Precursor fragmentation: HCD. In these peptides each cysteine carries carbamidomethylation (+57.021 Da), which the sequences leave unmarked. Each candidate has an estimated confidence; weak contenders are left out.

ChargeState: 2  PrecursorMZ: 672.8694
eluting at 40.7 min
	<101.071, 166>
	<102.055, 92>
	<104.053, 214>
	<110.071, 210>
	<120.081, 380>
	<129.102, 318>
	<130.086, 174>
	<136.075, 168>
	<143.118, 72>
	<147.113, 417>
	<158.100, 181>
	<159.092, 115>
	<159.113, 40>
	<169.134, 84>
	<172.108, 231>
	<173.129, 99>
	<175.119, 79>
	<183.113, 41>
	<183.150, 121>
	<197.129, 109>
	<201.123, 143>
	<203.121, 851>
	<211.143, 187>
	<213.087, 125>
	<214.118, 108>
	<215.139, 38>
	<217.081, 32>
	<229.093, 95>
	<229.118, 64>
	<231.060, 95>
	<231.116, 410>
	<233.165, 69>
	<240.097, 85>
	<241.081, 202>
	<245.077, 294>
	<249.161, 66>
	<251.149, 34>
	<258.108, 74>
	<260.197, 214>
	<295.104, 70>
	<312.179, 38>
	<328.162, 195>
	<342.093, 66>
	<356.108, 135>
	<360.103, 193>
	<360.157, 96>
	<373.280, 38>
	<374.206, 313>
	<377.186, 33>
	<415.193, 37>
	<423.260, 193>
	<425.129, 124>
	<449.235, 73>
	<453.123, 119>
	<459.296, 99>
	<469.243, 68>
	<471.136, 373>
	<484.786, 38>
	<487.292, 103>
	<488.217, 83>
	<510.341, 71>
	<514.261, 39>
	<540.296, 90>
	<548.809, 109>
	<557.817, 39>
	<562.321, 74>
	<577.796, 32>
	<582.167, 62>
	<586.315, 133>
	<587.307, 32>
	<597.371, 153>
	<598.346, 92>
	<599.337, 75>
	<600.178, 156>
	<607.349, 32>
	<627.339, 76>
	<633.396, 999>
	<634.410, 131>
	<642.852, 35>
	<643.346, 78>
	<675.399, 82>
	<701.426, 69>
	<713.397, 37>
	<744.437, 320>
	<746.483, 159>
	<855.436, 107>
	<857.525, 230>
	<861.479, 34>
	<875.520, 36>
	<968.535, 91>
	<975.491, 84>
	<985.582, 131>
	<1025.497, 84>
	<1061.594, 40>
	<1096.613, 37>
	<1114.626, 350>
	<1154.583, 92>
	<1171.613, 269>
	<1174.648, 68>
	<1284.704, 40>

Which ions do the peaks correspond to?
imm Q (101.071), imm E (102.055), imm M (104.053), imm H (110.071), imm F (120.081), y1-H2O (129.102), y1-NH3 (130.086), y1 (147.113), a2 (203.121), b2 (231.116), y2 (260.197), b3 (360.157), y3 (373.280), y8-NH3^2 (484.786), b4 (488.217), y4 (510.341), y9-H2O^2 (548.809), y9^2 (557.817), y5 (597.371), y10-H2O^2 (598.346), y10^2 (607.349), y6 (744.437), y7 (857.525), y8 (985.582), y9-H2O (1096.613), y9 (1114.626)

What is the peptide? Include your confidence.
1. MVEQLFSHLLK	confident

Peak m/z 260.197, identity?
That peak, m/z 260.197, is y2: the last 2 residues (LK), charge 1+.